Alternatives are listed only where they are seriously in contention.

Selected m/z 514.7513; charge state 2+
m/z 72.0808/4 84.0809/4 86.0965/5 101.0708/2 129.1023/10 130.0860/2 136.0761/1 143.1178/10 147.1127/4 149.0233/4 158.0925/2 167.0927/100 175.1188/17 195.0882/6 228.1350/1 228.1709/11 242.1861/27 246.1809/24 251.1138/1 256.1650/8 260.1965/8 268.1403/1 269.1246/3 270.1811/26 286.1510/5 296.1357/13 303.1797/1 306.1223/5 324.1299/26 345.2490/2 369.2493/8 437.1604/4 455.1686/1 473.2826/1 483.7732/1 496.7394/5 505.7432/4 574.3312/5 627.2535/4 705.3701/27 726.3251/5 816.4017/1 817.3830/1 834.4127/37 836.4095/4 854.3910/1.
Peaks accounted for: y1 +R = 175.1188, y2 +Q = 303.1797, y4 +AV = 473.2826, y5 +T = 574.3312, y6 +M = 705.3701, y7 +E = 834.4127, b2 +H[+57.0215]E = 324.1299, b3 +M = 455.1686, b5 +TA = 627.2535, b6 +V = 726.3251, b7 +Q = 854.3910, y1-NH3 = 158.0925, y2-NH3 = 286.1510, y7-H2O = 816.4017, y7-NH3 = 817.3830, b2-H2O = 306.1223, b3-H2O = 437.1604, a1 = 167.0927, a2 = 296.1357, p-H2O++ = 505.7432, internal VQ = 228.1350, Imm-V = 72.0808, Imm-Q = 101.0708
Match: H[+57.0215]EMTAVQR
Match probability: 70%
Competing matches: [+57.0215]-HEMTAVQR (20%)
Source protein: Thioredoxin reductase (trxB, P56431); Position in protein: 76-83; Taxon: Helicobacter pylori; Measured neutral mass: 1027.488 Da

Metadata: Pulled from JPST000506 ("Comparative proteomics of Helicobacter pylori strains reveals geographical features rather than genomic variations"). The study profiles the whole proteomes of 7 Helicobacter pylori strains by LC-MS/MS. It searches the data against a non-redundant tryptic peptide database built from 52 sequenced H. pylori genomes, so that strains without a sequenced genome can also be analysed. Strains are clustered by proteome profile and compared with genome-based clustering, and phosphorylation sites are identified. Recorded for this sample: organism: Helicobacter pylori. Protein digestion was performed with trypsin.